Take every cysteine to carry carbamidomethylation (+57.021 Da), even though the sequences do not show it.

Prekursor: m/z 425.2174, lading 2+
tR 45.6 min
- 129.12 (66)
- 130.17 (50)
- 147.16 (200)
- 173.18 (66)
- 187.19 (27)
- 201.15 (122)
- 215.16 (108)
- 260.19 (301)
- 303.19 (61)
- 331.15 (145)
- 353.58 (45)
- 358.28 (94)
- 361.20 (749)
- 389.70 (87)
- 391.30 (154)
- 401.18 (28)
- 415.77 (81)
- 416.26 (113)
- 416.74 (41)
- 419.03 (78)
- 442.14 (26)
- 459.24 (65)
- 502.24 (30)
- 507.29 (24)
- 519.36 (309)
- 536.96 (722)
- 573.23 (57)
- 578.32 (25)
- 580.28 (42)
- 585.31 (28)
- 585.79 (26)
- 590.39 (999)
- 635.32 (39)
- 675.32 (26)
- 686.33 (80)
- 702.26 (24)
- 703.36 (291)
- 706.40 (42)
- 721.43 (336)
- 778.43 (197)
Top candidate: AGMAQMLK
Certainty: 0.99
Molecular formula: C35H64N10O10S2
Monoisotopic mass: 848.4248 Da
Error: -5.4 ppm
Share of listed intensity explained: 70%
Cleavages seen: 6 of 7
Source protein: pyridoxal 5'-phosphate synthase (glutamine hydrolyzing) (AB1Y20_006177, A0AB34J3T8)
Residues: 29-36
Observed mass: 848.420 Da
Stretches of unproven order: M6-L7
Fragment ions:
m/z 147.16: y1
m/z 391.30: y3
m/z 519.36: y4
m/z 590.39: y5
m/z 721.43: y6
m/z 361.20: y6++
m/z 778.43: y7
m/z 389.70: y7++
m/z 331.15: b4
m/z 459.24: b5
m/z 703.36: b7
m/z 502.24: y4-NH3
m/z 442.14: b5-NH3
m/z 573.23: b6-NH3
m/z 686.33: b7-NH3
m/z 303.19: a4
m/z 260.19: b3 or y2
m/z 416.26: precursor-H2O++

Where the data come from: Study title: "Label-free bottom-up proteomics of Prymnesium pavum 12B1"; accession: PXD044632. Species sampled: Prymnesium parvum. Recorded for this sample: strain: 12B1; material: lyophilized cell pellet; extract: tryptic peptides (urea/SDS lysate). Protease used: trypsin. Fragment spectra were generated by CID and measured on Orbitrap Fusion. Fragment masses are of low resolution, good to about 0.5 m/z.